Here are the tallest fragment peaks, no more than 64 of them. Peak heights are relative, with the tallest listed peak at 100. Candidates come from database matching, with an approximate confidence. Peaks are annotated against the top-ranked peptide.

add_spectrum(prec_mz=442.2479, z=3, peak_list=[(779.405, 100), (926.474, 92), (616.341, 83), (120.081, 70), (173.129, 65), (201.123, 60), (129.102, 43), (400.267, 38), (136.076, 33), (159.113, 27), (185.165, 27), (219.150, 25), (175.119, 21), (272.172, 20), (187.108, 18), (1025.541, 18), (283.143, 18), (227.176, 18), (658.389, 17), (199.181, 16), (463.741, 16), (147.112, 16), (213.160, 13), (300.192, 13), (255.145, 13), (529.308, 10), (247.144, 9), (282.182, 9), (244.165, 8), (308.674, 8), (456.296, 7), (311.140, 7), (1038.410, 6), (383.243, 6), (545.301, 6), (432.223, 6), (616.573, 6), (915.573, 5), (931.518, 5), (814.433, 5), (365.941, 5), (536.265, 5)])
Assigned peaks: 175.12 [y1], 272.17 [y2], 400.27 [y3], 529.31 [y4], 616.34 [y5], 308.67 [y5²⁺], 779.41 [y6], 926.47 [y7], 463.74 [y7²⁺], 1025.54 [y8], 187.11 [b2], 300.19 [b3], 255.15 [y2-NH3], 383.24 [y3-NH3], 282.18 [b3-H2O], 159.11 [a2], 173.13 [int(SL-CO)], 185.17 [int(LV-CO)], 201.12 [int(SL)], 213.16 [int(LV)], 219.15 [int(VF-CO)], 247.14 [int(VF)], 283.14 [int(FY-CO)], 311.14 [int(FY)], 120.08 [imm. F], 136.08 [imm. Y]
Peptide candidates:
- VSLVFYSEKPR [99%]
Modified residues: none
Calculated mass: 1323.7187 Da
Share of listed intensity explained: 82%
Bond coverage: 9 of 10
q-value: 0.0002
Taxon: Mus musculus
Order not fixed by the main ion series: V1-S2

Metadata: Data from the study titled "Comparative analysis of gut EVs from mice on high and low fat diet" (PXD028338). The sample comes from Mus musculus. Recorded for this sample: material: small intestine-derived extracellular vesicles; treatment: high-fat diet; extract: ultracentrifugation and sucrose cushion EV pellet. Proteins were cut into peptides with trypsin. The instrument used was Q Exactive HF.